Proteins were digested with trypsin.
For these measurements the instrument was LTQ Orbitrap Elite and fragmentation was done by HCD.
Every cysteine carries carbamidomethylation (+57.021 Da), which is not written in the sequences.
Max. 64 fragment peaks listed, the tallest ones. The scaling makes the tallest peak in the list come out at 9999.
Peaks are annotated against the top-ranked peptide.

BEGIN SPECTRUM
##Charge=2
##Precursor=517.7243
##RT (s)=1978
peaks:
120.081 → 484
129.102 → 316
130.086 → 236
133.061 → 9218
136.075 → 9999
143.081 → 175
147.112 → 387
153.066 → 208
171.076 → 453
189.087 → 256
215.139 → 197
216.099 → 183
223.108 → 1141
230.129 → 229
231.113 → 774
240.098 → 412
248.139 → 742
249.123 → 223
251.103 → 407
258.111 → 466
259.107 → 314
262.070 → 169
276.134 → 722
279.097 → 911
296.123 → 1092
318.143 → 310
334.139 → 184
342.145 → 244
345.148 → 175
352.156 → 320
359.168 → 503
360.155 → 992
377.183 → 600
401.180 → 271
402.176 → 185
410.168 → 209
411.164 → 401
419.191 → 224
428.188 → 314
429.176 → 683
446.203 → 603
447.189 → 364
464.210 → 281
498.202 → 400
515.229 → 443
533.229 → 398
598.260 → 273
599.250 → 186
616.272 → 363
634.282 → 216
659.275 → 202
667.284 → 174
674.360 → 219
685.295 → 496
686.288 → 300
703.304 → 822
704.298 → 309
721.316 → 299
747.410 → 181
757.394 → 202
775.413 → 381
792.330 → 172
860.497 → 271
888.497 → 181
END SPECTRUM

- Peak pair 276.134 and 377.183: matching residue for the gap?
  The gap equals 101.049 and corresponds to threonine (T), which has a residue mass of 101.048.

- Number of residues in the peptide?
  9 residues long.

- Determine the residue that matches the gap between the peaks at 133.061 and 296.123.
  The gap is 163.062, which matches tyrosine (Y), residue mass 163.063.

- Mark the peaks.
  y1 +N: 133.06
y2 +Y: 296.12
b2 +QF: 276.13
b3 +T: 377.18
b4 +S: 464.21
y2-NH3: 279.10
b2-NH3: 259.11
b3-H2O: 359.17
b3-NH3: 360.16
b4-H2O: 446.20
b4-NH3: 447.19
b5-H2O: 533.23
b6-H2O: 634.28
b7-H2O: 721.32
a2: 248.14
internal-TS-H2O: 171.08
internal-TS: 189.09
internal-SY-CO: 223.11
internal-FT-H2O: 231.11
internal-FT: 249.12
internal-SY: 251.10
immonium F: 120.08
immonium Y: 136.08

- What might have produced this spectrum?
  QFTSSTSYN
Match probability: 99%

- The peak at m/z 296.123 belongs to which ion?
  At m/z 296.123 the ion is y2, which denotes the last 2 residues (YN), charge 1+.